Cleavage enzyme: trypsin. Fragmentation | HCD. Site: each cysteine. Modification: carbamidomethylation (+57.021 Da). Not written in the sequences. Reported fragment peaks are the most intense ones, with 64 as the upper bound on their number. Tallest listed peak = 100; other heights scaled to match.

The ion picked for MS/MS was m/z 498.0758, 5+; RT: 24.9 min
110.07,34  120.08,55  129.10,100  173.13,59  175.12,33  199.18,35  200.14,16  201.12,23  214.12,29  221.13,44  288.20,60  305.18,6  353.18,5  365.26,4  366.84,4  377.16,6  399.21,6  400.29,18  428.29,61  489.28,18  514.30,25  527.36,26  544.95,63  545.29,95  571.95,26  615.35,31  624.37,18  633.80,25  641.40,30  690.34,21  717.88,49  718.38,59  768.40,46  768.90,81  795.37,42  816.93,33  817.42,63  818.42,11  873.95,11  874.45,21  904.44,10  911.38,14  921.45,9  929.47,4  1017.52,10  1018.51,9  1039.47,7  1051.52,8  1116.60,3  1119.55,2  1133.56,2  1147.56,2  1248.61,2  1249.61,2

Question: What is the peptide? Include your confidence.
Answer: KISVVNVNPTNIRPHSDTPEIR
Estimated confidence: confident
Other contenders: none found

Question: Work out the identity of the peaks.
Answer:
ion	m/z
imm H	110.07
y1	175.12
y2	288.20
a4	400.29
b4	428.29
y4	514.30
b5	527.36
y14³⁺	544.95
y14³⁺ M+1	545.29
y5	615.35
b6-NH3	624.37
b6	641.40
y12²⁺	717.88
y12²⁺ M+1	718.38
y13²⁺	768.40
y13²⁺ M+1	768.90
y14²⁺	816.93
y14²⁺ M+1	817.42
y15²⁺	873.95
y15²⁺ M+1	874.45
y9	1051.52

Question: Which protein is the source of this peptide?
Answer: TRAF2 and NCK-interacting protein kinase (TNIK, Q9UKE5), residues 1019 to 1040.

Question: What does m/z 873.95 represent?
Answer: The ion y15²⁺ accounts for m/z 873.95: the last 15 residues (NPTNIRPHSDTPEIR), charge 2+.

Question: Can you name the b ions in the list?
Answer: b4, b5 and b6.

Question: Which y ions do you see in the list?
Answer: y1, y2, y4, y5, y9, y12, y13, y14 and y15.